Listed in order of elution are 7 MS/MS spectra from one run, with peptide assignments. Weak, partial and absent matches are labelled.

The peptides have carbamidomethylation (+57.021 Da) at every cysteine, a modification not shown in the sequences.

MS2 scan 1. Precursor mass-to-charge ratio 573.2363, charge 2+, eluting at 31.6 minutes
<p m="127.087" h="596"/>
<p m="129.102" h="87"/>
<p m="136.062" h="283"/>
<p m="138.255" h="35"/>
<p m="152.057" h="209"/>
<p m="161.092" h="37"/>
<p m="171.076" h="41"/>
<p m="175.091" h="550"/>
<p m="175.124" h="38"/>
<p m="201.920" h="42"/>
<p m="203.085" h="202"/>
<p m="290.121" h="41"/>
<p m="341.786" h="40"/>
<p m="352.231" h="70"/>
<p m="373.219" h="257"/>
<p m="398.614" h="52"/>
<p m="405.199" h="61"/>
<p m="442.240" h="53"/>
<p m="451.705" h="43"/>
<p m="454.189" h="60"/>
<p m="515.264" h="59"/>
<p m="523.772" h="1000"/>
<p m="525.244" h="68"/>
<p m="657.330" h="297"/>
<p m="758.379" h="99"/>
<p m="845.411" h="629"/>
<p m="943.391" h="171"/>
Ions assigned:
  373.22 y3
  943.39 y8
  203.09 b2
  290.12 b3
  442.24 y4-H3PO4
  657.33 y6-H3PO4
  758.38 y7-H3PO4
  845.41 y8-H3PO4
  175.09 a2
Plausible peptides:
1. AMSTSQS[+79.9663]PTR 90%
2. AMSTS[+79.9663]QSPTR 5%
Same sequence; the site is what is uncertain.

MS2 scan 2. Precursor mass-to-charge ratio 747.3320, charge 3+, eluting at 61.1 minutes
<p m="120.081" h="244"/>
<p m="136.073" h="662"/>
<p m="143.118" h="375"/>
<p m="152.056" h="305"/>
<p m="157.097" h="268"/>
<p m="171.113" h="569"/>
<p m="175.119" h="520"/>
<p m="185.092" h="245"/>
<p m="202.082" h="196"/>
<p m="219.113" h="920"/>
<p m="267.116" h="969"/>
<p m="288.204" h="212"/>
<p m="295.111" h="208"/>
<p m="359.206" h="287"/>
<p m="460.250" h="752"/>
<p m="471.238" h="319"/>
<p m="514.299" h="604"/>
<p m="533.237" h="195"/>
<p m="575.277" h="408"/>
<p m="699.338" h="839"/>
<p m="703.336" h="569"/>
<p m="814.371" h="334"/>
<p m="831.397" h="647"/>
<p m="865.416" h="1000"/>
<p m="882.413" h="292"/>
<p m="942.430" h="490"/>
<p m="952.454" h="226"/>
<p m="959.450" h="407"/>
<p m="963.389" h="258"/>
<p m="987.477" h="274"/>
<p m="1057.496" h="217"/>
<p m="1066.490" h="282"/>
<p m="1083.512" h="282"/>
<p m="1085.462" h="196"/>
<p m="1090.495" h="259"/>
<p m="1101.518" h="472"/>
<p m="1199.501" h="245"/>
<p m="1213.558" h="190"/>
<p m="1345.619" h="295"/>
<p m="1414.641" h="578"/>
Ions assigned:
  175.12 y1
  460.25 y4
  575.28 y5
  703.34 y6
  831.40 y7
  959.45 y8
  1090.50 y9
  1345.62 y12
  171.11 b2
  814.37 y7-NH3
  942.43 y8-NH3
  1414.64 y13-H3PO4
  143.12 a2
  471.24 int(PMNK)
Plausible peptides:
1. VASPMNKS[+79.9663]PSAMQQQDGLDR 65%
2. VAS[+79.9663]PMNKSPSAMQQQDGLDR 25%
3. VASPMNKSPS[+79.9663]AMQQQDGLDR 5%
Same sequence; the site is what is uncertain.

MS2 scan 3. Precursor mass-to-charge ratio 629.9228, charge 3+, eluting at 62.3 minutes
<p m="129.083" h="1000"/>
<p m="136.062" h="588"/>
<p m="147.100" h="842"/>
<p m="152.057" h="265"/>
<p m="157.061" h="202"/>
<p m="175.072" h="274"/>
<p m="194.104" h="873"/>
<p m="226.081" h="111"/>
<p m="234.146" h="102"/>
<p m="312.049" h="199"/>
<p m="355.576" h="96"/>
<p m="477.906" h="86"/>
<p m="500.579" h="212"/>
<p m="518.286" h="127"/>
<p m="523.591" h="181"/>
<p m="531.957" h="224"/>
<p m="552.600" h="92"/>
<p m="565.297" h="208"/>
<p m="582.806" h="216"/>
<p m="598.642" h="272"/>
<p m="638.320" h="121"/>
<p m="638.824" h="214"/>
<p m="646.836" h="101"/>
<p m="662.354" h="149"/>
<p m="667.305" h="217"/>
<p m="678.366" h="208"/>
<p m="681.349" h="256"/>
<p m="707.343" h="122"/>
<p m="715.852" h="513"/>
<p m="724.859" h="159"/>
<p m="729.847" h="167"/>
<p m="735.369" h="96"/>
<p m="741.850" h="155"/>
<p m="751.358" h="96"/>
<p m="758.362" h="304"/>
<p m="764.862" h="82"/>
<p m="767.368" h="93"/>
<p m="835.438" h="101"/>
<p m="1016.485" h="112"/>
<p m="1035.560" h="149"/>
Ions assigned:
  234.15 y2
  565.30 y5
  835.44 y7
  1035.56 y9
  518.29 y9(2+)
  582.81 y10(2+)
  646.84 y11(2+)
  175.07 b2
  638.32 y11-NH3(2+)
  681.35 y12-H3PO4(2+)
  724.86 y13-H3PO4(2+)
  157.06 b2-H2O
Plausible peptides:
1. SSS[+79.9663]SS[+79.9663]QESLNRPFSSK 35%
2. S[+79.9663]SSSS[+79.9663]QESLNRPFSSK 35%
3. SS[+79.9663]SSS[+79.9663]QESLNRPFSSK 20%
Same sequence; the site is what is uncertain.

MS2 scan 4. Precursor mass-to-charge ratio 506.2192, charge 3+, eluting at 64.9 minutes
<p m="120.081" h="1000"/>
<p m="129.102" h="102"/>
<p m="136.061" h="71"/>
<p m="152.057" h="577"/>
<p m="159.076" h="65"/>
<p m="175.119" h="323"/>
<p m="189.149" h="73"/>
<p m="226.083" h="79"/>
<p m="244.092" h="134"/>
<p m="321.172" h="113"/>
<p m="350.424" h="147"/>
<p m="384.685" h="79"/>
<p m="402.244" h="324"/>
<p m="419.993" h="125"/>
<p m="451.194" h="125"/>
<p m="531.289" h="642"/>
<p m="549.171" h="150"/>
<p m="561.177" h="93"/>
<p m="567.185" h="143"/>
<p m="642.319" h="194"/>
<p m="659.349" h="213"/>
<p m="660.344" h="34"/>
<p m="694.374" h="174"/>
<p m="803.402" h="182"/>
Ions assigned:
  175.12 y1
  402.24 y3
  531.29 y4
  659.35 y5
  803.40 y7
  567.19 b6
  642.32 y5-NH3
  321.17 y5-H2O(2+)
  549.17 b6-H2O
  159.08 int(SA)
  226.08 int(EN-H2O)
  244.09 int(EN)
  120.08 imm(F)
Plausible peptides:
1. S[+79.9663]PSGSAFGSQENLR 70%
2. SPS[+79.9663]GSAFGSQENLR 15%
Same sequence; the site is what is uncertain.

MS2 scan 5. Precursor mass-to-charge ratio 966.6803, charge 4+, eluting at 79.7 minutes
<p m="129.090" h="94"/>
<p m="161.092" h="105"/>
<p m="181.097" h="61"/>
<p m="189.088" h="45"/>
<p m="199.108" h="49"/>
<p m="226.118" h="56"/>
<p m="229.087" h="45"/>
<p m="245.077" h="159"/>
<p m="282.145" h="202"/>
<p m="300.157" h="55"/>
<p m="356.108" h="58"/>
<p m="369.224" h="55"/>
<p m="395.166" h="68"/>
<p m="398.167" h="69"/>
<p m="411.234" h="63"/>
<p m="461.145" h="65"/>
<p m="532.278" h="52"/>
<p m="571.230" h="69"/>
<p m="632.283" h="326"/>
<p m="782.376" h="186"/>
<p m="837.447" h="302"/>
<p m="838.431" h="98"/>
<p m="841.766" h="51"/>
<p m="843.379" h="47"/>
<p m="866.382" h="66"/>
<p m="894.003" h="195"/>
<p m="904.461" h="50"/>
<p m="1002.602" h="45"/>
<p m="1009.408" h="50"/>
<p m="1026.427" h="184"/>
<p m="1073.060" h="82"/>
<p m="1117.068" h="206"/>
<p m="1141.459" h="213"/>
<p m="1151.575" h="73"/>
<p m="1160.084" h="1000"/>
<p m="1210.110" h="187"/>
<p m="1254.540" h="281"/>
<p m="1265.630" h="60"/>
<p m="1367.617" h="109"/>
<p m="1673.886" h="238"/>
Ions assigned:
  632.28 y5
  1026.43 y8
  1141.46 y9
  571.23 y9(2+)
  1254.54 y10
  1367.62 y11
  782.38 y13(2+)
  189.09 b2
  1009.41 y8-NH3
  161.09 a2
  282.15 int(TPT-H2O)
  300.16 int(TPT)
  411.23 int(PQGK)
  461.15 int(DQGC)
Plausible peptides:
1. STPTTPQGKPETTFLDQGCSS[+79.9663]PVLIDCPHPNCNK 20%
2. STPTT[+79.9663]PQGKPETTFLDQGCSSPVLIDCPHPNCNK 15%
3. STPTTPQGKPETTFLDQGCS[+79.9663]SPVLIDCPHPNCNK 5%
Same sequence; the site is what is uncertain.

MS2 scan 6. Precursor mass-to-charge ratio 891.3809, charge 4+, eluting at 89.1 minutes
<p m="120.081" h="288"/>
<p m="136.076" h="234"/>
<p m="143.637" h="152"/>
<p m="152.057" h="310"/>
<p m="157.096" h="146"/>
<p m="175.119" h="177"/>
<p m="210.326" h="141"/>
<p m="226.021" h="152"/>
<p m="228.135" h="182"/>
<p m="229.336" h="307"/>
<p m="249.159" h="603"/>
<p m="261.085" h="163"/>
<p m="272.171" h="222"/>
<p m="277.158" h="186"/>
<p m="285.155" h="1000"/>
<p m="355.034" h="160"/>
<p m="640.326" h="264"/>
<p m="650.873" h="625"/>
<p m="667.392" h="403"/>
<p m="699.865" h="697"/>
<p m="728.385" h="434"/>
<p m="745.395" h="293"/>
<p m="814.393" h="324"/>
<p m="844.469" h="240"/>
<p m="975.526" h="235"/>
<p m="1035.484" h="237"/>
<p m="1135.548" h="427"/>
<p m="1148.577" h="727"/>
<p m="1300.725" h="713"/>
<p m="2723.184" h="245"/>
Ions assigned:
  175.12 y1
  272.17 y2
  728.39 y6
  277.16 b2
  1035.48 b9
  1148.58 b10
  640.33 b11(2+)
  814.39 y14-H3PO4(2+)
  249.16 a2
  120.08 imm(F)
  136.08 imm(Y)
Plausible peptides:
1. LYSAVKEDELMEFS[+79.9663]DLES[+79.9663]DSEEKPCAKPR 50%
2. LYSAVKEDELMEFS[+79.9663]DLESDS[+79.9663]EEKPCAKPR 35%
Same sequence; the site is what is uncertain.

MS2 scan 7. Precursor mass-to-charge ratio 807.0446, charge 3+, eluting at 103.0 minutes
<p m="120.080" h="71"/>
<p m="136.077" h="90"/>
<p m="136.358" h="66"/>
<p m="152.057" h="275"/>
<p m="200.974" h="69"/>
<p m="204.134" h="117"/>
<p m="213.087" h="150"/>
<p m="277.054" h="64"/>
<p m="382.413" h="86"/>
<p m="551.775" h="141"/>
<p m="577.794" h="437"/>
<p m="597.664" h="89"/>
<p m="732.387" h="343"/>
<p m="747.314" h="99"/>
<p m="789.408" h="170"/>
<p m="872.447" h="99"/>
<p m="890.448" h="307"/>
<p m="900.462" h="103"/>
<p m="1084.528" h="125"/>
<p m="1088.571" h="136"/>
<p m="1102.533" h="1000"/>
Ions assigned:
  204.13 y2
  732.39 y8
  789.41 y9
  890.45 y10
  1102.53 y12
  551.78 y12(2+)
  872.45 y10-H2O
  1084.53 y12-H2O
  1088.57 b13-H3PO4
  213.09 int(PD)
Plausible peptides:
1. GSST[+79.9663]PPGPIAALGMPDTGPGSSSLGK 35%
2. GSS[+79.9663]TPPGPIAALGMPDTGPGSSSLGK 15%
3. GS[+79.9663]STPPGPIAALGMPDTGPGSSSLGK 10%
Same sequence; the site is what is uncertain.

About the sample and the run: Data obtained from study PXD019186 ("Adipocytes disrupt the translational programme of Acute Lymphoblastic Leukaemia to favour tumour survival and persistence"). Species sampled: Homo sapiens. Peptides were generated by digestion with trypsin. Mass spectrometer: Q Exactive.